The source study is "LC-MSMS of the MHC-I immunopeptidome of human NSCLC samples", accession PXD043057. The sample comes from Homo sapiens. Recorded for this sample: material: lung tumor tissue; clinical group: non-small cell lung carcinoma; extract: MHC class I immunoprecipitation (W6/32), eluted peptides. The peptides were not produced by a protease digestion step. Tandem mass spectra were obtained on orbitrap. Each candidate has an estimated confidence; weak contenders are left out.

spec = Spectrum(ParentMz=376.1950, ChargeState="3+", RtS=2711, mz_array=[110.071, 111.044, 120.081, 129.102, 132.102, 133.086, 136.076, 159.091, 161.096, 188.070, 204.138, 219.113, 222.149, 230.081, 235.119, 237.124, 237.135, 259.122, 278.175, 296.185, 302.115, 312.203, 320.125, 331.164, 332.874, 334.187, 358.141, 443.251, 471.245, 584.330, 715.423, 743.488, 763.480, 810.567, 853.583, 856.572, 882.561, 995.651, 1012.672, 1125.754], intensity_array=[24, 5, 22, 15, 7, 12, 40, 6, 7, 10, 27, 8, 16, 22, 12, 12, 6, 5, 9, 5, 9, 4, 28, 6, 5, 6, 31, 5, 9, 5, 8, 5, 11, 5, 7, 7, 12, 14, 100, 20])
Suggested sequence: TYM(ox)PHVHIL
Conf.: strong, 85%
PTMs: oxidation on M3; Molecular formula: C52H79N13O13S; Precursor error: -0.8 ppm; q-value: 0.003; Protein: F-box only protein 38 (FBXO38, Q6PIJ6); Position in protein: 157-165; Observed mass: 1125.563 Da
Ions assigned: 132.102 y1 | 715.423 y6 | 237.124 a2 | 110.071 immonium H | 136.076 immonium Y